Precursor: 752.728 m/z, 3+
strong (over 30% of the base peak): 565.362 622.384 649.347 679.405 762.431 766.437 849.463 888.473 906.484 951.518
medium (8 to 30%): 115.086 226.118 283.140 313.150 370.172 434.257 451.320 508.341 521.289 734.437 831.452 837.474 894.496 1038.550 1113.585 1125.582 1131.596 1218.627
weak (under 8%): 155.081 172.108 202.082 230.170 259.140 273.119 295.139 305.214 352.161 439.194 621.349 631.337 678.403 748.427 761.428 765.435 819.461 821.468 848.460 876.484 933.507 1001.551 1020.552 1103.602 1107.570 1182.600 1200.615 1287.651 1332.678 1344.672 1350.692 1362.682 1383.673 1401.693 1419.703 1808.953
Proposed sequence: [TMTpro]-ESQLSGPQSSGGASGGGGK[TMTpro]
Confidence: 0.99
Modifications: a TMTpro tag on the N-terminus and a TMTpro tag on K19; Formula: C80[13C]14H156N24[15N]4O35; Calculated monoisotopic mass: 2255.1639 Da; Explained intensity: 93%; Cleavages seen: 17 of 18; Protein: AFG3 like matrix AAA peptidase subunit 2 (Afg3l2, F1LN92); Taxon: Rattus norvegicus; Order not shown by the fragments: P7-Q8
Fragment ions: y1+ = 451.320, y2+ = 508.341, y3+ = 565.362, y4+ = 622.384, y5+ = 679.405, y6+ = 766.437, y7+ = 837.474, y8+ = 894.496, y9+ = 951.518, y10+ = 1038.550, y11+ = 1125.582, y13+ = 1350.692, b1+ = 434.257, b2+ = 521.289, b3+ = 649.347, b4+ = 762.431, b5+ = 849.463, b6+ = 906.484, b8+ = 1131.596, b9+ = 1218.627, b11+ = 1362.682, b12+ = 1419.703, y6-H2O+ = 748.427, y7-H2O+ = 819.461, y8-H2O+ = 876.484, y9-H2O+ = 933.507, y11-H2O+ = 1107.570, y13-H2O+ = 1332.678, b3-H2O+ = 631.337, b5-H2O+ = 831.452, b6-H2O+ = 888.473, b8-H2O+ = 1113.585, b9-H2O+ = 1200.615, b10-H2O+ = 1287.651, b11-H2O+ = 1344.672, b12-H2O+ = 1401.693, a3+ = 621.349, a4+ = 734.437, a5+ = 821.468, a8+ = 1103.602, GP internal = 155.081, SGG internal = 202.082, PQ internal = 226.118, SGGA internal = 273.119, GPQ internal = 283.140, PQS-H2O internal = 295.139, PQS internal = 313.150, SGPQ internal = 370.172, cleaved tag = 305.214

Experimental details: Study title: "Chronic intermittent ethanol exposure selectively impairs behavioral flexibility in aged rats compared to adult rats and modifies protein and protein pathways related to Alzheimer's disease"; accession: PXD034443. Species sampled: Rattus norvegicus. Sample details: material: hippocampus; time: young adult (8 weeks old at start); tmt mix: ethanol gavage and water gavage rats; fraction: 21. The proteins had been digested by trypsin. MS/MS acquired on Q Exactive HF.